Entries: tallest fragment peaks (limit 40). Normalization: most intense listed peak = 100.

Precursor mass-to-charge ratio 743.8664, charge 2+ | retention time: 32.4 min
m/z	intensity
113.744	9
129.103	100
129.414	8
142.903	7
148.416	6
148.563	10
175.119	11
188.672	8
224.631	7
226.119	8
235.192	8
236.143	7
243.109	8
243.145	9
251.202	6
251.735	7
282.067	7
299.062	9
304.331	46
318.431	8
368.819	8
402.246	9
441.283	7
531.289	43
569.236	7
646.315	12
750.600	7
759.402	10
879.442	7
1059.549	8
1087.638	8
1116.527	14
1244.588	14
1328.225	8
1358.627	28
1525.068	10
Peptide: KNQENNLDEINR, probability 0.99
PTMs: none
Chemical formula: C59H99N21O24
Explained intensity: 32%
Ions assigned: 175.119 y1, 226.119 b2-NH3, 243.145 b2, 402.246 y3, 531.289 y4, 646.315 y5, 759.402 y6, 1116.527 y9, 1244.588 y10, 1358.627 y11

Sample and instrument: Proteolytic enzyme: trypsin. Run on Q Exactive.